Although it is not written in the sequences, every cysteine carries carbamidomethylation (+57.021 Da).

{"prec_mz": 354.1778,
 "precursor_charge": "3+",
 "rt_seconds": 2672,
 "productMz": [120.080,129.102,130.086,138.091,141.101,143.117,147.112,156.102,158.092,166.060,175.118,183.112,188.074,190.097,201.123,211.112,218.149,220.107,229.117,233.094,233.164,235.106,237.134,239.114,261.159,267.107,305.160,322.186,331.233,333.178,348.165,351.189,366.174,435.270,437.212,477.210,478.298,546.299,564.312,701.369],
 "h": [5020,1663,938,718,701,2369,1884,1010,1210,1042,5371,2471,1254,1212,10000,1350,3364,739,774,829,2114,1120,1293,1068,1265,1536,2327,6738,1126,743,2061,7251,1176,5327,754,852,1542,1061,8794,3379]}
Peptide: MEVHELFR
Confidence: 0.99
Elemental formula: C47H73N13O13S
Bonds covered: 5 of 7
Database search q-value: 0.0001
Species: Mus musculus
Precursor neutral mass: 1059.512 Da
Order not fixed by the main ion series: M1-V3
Ions assigned: F immonium 120.080, y1-NH3+ 158.092, y1+ 175.118, internal EV-CO 201.123, internal EV 229.117, a2+ 233.094, internal LF-CO 233.164, internal VH 237.134, internal HE-CO 239.114, internal LF 261.159, internal HE 267.107, y2-NH3+ 305.160, y2+ 322.186, internal EVH-H2O 348.165, y5++ 351.189, internal EVH 366.174, y3+ 435.270, y4-H2O+ 546.299, y4+ 564.312, y5+ 701.369

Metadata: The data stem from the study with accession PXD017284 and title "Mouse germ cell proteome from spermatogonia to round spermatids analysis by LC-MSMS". This sample is of Mus musculus origin. Peptides were generated by digestion with trypsin. Instrument and fragmentation method: Q Exactive HF, HCD.